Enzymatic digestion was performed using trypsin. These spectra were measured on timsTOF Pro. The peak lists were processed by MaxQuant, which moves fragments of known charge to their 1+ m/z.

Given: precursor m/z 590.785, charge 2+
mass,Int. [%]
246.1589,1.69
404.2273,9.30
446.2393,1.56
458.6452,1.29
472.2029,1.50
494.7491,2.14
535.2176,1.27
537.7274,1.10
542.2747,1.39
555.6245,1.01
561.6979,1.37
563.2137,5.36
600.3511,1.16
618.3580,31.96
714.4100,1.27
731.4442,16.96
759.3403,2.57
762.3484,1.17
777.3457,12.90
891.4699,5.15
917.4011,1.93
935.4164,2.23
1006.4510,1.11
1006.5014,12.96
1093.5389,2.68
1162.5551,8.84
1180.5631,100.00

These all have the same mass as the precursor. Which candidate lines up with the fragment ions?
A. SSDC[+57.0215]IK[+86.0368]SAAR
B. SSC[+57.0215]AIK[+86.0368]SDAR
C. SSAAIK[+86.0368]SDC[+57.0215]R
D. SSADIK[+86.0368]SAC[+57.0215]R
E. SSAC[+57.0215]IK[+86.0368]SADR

Answer: A
Ion matches (b and y): 12 for A, 5 for B, 3 for C, 3 for D and 3 for E.

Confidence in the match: 90%
Fragment annotation: y2 = 246.1589, y4 = 404.2273, y7++ = 446.2393, y8-H2O++ = 494.7491, a5 = 535.2176, b5 = 563.2137, y5-H2O = 600.3511, y5 = 618.3580, y6-NH3 = 714.4100, y6 = 731.4442, b6-H2O = 759.3403, b6 = 777.3457, y7 = 891.4699, b8-H2O = 917.4011, b8 = 935.4164, b9 = 1006.4510, y8 = 1006.5014, y9 = 1093.5389, precursor = 1180.5631